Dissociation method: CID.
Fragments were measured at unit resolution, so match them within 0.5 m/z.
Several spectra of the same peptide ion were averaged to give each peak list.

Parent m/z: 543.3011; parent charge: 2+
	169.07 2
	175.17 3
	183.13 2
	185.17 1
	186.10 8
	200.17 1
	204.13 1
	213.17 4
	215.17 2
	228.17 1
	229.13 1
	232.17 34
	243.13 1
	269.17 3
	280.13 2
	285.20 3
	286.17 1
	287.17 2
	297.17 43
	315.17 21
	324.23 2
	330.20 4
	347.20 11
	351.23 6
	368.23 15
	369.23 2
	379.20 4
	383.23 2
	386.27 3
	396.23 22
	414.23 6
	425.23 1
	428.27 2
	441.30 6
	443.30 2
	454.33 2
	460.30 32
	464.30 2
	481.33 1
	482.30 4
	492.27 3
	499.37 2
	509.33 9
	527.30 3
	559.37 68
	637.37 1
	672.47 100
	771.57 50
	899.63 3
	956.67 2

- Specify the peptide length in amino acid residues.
  10 residues long.

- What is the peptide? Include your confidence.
  EGQVLVLDGR (0.99)

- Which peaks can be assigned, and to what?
  175.17 = y_1+; 232.17 = y_2+; 347.20 = y_3+; 460.30 = y_4+; 559.37 = y_5+; 280.13 = y_5++; 672.47 = y_6+; 771.57 = y_7+; 899.63 = y_8+; 956.67 = y_9+; 315.17 = b_3+; 414.23 = b_4+; 527.30 = b_5+; 330.20 = y_3-NH3+; 441.30 = y_8-H2O++; 169.07 = b_2-H2O+; 297.17 = b_3-H2O+; 396.23 = b_4-H2O+; 509.33 = b_5-H2O+; 287.17 = a_3+; 499.37 = a_5+

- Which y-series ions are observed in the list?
  y1, y2, y3, y4, y5, y6, y7, y8 and y9.

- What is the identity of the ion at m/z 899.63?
  At m/z 899.63 the ion is y_8+, which denotes the last 8 residues (QVLVLDGR), charge 1+.

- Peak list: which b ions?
  b3, b4 and b5.

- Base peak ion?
  Identity of m/z 672.47: y_6+ - the last 6 residues (LVLDGR), charge 1+.